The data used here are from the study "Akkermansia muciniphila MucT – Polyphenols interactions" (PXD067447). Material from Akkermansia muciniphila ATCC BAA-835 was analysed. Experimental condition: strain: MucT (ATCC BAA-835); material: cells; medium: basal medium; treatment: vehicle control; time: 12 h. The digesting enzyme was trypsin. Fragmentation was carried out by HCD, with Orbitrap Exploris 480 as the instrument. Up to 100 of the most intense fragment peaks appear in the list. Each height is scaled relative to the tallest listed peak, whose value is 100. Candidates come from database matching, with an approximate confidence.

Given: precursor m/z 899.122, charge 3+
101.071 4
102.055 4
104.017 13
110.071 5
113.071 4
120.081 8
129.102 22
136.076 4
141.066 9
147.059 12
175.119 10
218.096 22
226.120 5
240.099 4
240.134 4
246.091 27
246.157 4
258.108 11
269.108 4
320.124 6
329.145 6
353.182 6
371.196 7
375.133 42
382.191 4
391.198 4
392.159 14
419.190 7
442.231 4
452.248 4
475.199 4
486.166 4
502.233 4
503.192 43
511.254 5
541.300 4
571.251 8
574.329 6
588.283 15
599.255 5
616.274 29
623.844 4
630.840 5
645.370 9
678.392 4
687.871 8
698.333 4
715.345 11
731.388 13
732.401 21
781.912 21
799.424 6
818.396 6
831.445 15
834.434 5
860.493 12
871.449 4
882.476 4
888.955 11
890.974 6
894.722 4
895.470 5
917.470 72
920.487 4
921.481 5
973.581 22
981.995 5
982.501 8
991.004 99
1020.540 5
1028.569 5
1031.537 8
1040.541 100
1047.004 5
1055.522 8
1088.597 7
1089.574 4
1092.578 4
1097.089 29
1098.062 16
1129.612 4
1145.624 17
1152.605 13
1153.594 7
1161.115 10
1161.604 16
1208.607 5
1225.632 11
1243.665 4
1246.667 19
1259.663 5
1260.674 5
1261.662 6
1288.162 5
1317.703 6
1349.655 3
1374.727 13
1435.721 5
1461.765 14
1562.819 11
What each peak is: Q immonium 101.071, E immonium 102.055, F immonium 120.081, a(1) 147.059, y(1) 175.119, a(2) 218.096, internal EQ-H2O 240.099, b(2) 246.091, y(2) 246.157, internal EQ 258.108, internal FGD 320.124, internal AEQ 329.145, internal EQI-H2O 353.182, internal EQI 371.196, b(3) 375.133, internal VFGD 419.190, internal AEQI 442.231, a(4) 475.199, b(4)-NH3 486.166, b(4) 503.192, y(5) 574.329, a(5) 588.283, b(5)-NH3 599.255, b(5) 616.274, y(12)²⁺ 623.844, y(6) 645.370, y(14)²⁺ 687.871, b(6) 715.345, y(15)²⁺ 731.388, y(7) 732.401, y(16)²⁺ 781.912, y(17)²⁺ 831.445, y(8) 860.493, y(18)²⁺ 888.955, y(19)²⁺ 917.470, y(9) 973.581, y(20)-H2O²⁺ 981.995, y(20)-NH3²⁺ 982.501, y(20)²⁺ 991.004, y(21)-H2O²⁺ 1031.537, y(21)²⁺ 1040.541, y(10) 1088.597, y(22)²⁺ 1097.089, y(11) 1145.624, y(23)-NH3²⁺ 1152.605, y(23)²⁺ 1161.115, y(24)²⁺ 1225.632, y(12) 1246.667, y(13) 1317.703, y(14) 1374.727, y(15) 1461.765, y(16) 1562.819
Matches:
  C(+71.04)AEQIVFGDVTSGATGDIKSATNLAR, probability 0.75
Precursor neutral mass: 2694.344 Da